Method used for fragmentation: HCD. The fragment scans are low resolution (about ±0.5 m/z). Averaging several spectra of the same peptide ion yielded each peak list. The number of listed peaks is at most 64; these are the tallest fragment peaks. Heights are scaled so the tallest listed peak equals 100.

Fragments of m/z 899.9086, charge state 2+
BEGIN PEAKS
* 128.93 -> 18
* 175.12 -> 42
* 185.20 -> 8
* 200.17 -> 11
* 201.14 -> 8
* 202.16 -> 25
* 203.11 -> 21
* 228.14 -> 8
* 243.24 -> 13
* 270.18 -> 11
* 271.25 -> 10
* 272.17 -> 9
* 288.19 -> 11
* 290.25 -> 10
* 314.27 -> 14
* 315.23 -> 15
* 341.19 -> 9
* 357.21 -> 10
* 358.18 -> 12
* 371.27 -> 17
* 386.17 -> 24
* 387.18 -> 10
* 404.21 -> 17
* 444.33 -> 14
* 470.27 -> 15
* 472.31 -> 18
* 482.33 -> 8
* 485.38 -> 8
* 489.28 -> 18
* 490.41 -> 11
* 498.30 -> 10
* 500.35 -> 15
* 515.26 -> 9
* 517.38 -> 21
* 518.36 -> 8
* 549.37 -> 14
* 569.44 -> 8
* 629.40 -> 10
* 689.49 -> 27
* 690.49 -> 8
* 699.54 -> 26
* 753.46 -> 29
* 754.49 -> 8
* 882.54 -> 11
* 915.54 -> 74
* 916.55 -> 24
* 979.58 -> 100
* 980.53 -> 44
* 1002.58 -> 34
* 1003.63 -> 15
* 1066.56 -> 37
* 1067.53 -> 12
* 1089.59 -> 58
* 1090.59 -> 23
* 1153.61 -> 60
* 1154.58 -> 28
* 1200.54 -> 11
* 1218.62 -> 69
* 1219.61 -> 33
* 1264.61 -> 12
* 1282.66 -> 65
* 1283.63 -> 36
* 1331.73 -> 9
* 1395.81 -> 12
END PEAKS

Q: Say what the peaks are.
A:
a2 or y1	175.12
b2-H2O	185.20
b2	203.11
y2-H2O	270.18
y2	288.19
b3	290.25
b4-H2O	386.17
b4	404.21
a5	489.28
b5-NH3	500.35
b5	517.38
b5 M+1	518.36
y4	549.37
b6-NH3	629.40
y6	753.46
y6 M+1	754.49
y7	882.54
y8	979.58
y8 M+1	980.53
y9	1066.56
y9 M+1	1067.53
y10	1153.61
y10 M+1	1154.58
y11-H2O	1264.61
y11	1282.66
y11 M+1	1283.63
y12	1395.81

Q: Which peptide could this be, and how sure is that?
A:
#1 AMSNIESSPEGFNM[+15.9949]LR [99%]

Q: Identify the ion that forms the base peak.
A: m/z 979.58 is y8: the last 8 residues (PEGFNMLR), charge 1+.

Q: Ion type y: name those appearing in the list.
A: y2, y4, y6, y7, y8, y9, y10, y11 and y12.